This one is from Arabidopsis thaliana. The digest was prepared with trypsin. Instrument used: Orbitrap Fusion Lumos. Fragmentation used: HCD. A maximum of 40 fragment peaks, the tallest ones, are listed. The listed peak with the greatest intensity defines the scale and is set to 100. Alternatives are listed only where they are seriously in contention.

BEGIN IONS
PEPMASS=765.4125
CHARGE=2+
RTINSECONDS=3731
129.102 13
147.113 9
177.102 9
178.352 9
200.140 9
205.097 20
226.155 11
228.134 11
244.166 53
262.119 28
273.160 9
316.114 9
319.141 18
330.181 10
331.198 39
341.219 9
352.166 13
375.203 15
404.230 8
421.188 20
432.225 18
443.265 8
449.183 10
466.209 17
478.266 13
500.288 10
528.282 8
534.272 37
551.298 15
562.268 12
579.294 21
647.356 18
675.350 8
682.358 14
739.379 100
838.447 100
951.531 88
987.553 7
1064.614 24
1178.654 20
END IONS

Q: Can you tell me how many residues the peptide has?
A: Residues: 14.

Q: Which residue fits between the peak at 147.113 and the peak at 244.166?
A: A residue mass of 97.053, that of proline (P), matches the observed gap of 97.053.

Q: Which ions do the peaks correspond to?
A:
- 147.11: y1 +K
- 244.17: y2 +P
- 331.20: y3 +S
- 478.27: y4 +F
- 682.36: y6 +GF
- 739.38: y7 +G
- 838.45: y8 +V
- 951.53: y9 +L
- 1064.61: y10 +L
- 1178.65: y11 +N
- 205.10: b2 +FG
- 352.17: b3 +F
- 466.21: b4 +N
- 579.29: b5 +L
- 129.10: y1-H2O
- 226.16: y2-H2O
- 449.18: b4-NH3
- 562.27: b5-NH3
- 675.35: b6-NH3
- 177.10: a2
- 551.30: a5
- 200.14: internal NL-CO
- 228.13: internal NL
- 262.12: internal FN
- 319.14: internal GFN
- 341.22: internal NLL
- 375.20: internal FNL
- 432.23: internal GFNL

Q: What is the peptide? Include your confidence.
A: {"FGFNLLVGGFFSPK": "confident, 99%"}

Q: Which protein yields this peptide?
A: Ferredoxin--nitrite reductase, chloroplastic (NIR1, Q39161), residues 278 to 291; it is shared, with other genes numbering 3.

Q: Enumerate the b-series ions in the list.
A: b2, b3, b4 and b5.

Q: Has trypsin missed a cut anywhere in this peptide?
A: No.

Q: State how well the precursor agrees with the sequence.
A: The theoretical value, m/z 765.4112, yields a relative error of +1.7 ppm.